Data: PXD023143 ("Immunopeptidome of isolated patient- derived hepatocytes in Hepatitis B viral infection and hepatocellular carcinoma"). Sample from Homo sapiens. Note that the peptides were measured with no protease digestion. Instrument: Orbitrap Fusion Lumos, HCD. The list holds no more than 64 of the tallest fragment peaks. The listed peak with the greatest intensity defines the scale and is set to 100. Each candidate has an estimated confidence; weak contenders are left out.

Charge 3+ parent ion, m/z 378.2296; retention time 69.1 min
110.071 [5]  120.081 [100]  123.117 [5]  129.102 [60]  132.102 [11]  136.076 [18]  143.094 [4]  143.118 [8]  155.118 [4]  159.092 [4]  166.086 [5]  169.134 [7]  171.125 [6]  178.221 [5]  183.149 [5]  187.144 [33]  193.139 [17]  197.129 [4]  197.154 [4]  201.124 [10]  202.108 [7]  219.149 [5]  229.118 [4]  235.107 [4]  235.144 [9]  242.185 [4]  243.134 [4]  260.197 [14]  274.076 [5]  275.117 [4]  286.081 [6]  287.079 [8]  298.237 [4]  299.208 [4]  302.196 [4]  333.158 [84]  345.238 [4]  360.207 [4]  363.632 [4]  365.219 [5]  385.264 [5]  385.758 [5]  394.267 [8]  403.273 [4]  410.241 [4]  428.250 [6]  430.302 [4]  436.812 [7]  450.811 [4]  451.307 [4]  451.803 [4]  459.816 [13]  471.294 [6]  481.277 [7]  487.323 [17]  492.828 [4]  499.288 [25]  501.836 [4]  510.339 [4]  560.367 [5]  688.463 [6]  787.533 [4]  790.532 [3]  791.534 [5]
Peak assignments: 132.102 is y1+ +L | 260.197 is y2+ +K | 187.144 is y3++ +L | 430.302 is y4+ +G | 487.323 is y5+ +G | 299.208 is b3+ +KGL | 428.250 is b4+ +E | 499.288 is b5+ +A | 242.185 is y2-H2O+ | 410.241 is b4-H2O+ | 481.277 is b5-H2O+ | 471.294 is a5+ | 333.158 is AFGG internal | 120.081 is imm. F
Match: KGLEAFGGLKL - 99%
Modifications: none | Molecular formula: C53H89N13O14 | Calculated monoisotopic mass: 1131.6652 Da | Bonds covered: 8 of 10 | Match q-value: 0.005 | Taxon: Homo sapiens | Precursor neutral mass: 1131.667 Da